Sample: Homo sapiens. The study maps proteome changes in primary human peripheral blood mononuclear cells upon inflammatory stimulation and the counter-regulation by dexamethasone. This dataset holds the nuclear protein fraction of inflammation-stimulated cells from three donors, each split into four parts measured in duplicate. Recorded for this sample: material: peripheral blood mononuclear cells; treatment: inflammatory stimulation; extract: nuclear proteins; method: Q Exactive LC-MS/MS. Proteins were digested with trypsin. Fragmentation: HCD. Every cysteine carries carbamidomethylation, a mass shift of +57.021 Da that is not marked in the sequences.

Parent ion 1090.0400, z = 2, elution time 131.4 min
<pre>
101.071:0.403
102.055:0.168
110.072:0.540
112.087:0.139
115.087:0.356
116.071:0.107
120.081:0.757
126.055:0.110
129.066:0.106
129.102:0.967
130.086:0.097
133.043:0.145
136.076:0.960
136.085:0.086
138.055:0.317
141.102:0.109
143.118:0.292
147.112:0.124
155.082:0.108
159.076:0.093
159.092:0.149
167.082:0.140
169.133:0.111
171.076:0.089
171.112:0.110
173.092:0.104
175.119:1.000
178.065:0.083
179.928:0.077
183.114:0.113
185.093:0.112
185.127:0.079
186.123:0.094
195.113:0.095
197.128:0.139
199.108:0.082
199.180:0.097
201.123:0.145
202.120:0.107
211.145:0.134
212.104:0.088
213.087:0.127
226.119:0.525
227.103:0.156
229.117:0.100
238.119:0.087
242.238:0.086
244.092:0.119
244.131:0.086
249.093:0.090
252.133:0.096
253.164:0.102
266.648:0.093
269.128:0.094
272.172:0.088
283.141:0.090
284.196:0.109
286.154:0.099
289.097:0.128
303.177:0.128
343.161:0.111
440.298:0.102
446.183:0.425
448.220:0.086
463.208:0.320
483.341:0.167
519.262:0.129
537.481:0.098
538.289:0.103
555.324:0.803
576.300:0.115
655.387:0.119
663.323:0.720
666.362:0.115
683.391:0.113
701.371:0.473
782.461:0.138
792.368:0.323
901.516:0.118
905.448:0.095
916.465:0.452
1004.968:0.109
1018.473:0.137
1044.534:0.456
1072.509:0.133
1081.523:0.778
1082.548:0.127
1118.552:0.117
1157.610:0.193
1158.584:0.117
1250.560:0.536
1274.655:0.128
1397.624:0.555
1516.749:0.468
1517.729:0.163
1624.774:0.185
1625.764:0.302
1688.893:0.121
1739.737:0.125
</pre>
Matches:
- GLLRDQVFGCQLESLCQR | near certain
Mods: only the fixed ones
Backbone bonds with an ion: 14 of 17
Protein: Rho GTPase-activating protein 9 (ARHGAP9, Q9BRR9)
Position in protein: 533-550
Taxon: Homo sapiens
Order taken from the database: G1-L2, G9-Q11
Labelled peaks:
175.119 y(1) +R
303.177 y(2) +Q
463.208 y(3) +C
576.300 y(4) +L
663.323 y(5) +S
792.368 y(6) +E
905.448 y(7) +L
1250.560 y(10) +GCQ
1397.624 y(11) +F
1624.774 y(13) +QV
171.112 b(2) +GL
284.196 b(3) +L
440.298 b(4) +R
555.324 b(5) +D
683.391 b(6) +Q
782.461 b(7) +V
1516.749 b(13)
286.154 y(2)-NH3
446.183 y(3)-NH3
538.289 b(5)-NH3
666.362 b(6)-NH3
143.118 a(2)
655.387 a(6)
1081.523 p-NH3²⁺
183.114 internal SL-H2O
201.123 internal SL
244.092 internal DQ
289.097 internal CQ
343.161 internal DQV
101.071 immonium Q
102.055 immonium E
112.087 immonium R-NH3
120.081 immonium F
133.043 immonium C(cam)
1625.764 y(13) 13C